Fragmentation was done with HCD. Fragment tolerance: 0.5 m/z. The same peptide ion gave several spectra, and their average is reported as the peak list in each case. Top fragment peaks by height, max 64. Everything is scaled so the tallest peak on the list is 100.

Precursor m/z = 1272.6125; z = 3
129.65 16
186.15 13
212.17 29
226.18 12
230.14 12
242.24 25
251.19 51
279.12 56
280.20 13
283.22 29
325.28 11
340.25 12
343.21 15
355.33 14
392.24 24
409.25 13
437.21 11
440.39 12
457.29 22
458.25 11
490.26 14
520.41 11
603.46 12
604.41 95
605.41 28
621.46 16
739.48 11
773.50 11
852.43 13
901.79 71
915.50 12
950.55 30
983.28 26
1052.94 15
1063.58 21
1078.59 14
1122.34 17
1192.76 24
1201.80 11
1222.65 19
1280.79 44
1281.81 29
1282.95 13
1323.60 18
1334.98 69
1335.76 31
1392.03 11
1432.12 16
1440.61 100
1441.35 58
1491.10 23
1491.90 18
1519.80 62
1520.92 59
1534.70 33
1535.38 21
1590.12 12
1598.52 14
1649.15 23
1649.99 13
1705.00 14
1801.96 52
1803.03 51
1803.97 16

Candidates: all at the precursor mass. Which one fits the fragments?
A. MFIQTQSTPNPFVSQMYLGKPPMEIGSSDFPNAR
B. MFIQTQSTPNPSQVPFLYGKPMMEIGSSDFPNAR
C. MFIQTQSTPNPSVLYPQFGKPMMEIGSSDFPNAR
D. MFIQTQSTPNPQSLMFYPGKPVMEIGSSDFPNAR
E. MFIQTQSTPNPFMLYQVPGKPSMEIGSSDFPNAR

Result: D, MFIQTQSTPNPQSLMFYPGKPVMEIGSSDFPNAR.

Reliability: high
Explained peaks: 251.19 (a2); 279.12 (b2); 343.21 (y3-NH3); 392.24 (b3); 440.39 (y4-NH3); 457.29 (y4); 520.41 (b4); 603.46 (b5-H2O); 604.41 (y5); 605.41 (y5 iso1); 621.46 (b5); 901.79 (y17^2); 950.55 (y9); 983.28 (y18^2); 1063.58 (y10); 1122.34 (y20^2); 1192.76 (y11); 1323.60 (y12); 1334.98 (y24^2); 1392.03 (y25^2); 1440.61 (y26^2); 1491.10 (y27^2); 1519.80 (y14); 1520.92 (y14 iso1); 1534.70 (y28^2); 1598.52 (y29^2); 1649.15 (y30^2); 1705.00 (y16); 1801.96 (y17); 1803.03 (y17 iso1)